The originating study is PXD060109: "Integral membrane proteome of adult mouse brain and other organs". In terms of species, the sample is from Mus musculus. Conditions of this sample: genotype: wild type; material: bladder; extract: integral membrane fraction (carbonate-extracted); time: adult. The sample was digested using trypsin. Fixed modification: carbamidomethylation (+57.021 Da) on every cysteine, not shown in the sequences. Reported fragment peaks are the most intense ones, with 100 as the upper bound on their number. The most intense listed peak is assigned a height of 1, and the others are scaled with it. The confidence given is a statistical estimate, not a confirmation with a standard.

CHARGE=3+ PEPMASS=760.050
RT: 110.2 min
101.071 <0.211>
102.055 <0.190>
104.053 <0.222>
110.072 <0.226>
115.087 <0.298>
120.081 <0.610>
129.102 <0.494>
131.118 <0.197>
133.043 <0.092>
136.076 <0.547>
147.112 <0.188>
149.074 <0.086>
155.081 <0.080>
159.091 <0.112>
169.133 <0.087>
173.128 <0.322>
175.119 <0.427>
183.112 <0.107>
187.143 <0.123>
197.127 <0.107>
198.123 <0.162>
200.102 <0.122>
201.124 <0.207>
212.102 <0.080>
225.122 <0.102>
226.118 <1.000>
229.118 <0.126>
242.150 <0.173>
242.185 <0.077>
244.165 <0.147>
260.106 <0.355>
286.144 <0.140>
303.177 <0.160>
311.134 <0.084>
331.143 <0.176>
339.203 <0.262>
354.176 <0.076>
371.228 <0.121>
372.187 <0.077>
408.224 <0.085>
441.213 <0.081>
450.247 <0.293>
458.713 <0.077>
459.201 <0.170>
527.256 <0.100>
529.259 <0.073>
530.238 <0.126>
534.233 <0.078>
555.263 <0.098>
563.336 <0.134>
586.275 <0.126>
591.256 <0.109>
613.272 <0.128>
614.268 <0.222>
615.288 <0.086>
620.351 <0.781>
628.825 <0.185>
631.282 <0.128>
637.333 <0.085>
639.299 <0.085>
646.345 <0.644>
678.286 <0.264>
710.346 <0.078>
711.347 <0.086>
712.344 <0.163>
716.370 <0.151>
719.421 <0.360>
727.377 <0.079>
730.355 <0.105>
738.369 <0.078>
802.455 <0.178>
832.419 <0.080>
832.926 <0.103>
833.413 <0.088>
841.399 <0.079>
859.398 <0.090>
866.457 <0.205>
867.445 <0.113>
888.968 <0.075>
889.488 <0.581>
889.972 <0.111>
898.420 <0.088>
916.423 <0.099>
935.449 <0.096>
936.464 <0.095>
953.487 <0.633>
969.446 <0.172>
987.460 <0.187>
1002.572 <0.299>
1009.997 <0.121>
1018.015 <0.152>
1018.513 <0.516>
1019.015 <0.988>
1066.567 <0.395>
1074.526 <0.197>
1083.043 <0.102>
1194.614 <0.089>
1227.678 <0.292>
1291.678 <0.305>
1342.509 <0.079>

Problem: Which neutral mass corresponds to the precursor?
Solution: A neutral mass of 2277.128 Da follows from (m/z − 1.00728) × 3.

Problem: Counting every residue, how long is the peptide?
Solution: Residues: 21.

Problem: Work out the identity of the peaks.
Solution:
175.12: y1
303.18: y2
450.25: y3
563.34: y4
620.35: y5
719.42: y6
866.46: y7
953.49: y8
1066.57: y9
1291.68: y11
646.35: y11^2
716.37: y20^3
260.11: b2
331.14: b3
459.20: b4
530.24: b5
631.28: b6
730.36: b7
859.40: b8
916.42: b9
987.46: b10
802.46: y7-CH4SO
889.49: y8-CH4SO
936.46: y8-NH3
1002.57: y9-CH4SO
1227.68: y11-CH4SO
637.33: y11-H2O^2
613.27: b6-H2O
712.34: b7-H2O
969.45: b10-H2O
226.12: internal GAP
339.20: internal PQL
354.18: internal GAPQ
372.19: internal AQAT
101.07: imm Q
102.06: imm E
104.05: imm M
120.08: imm F

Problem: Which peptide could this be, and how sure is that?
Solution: MQAQATVEGAPQLSM[Oxidation]VGLFQR
Match confidence: very strong, 99%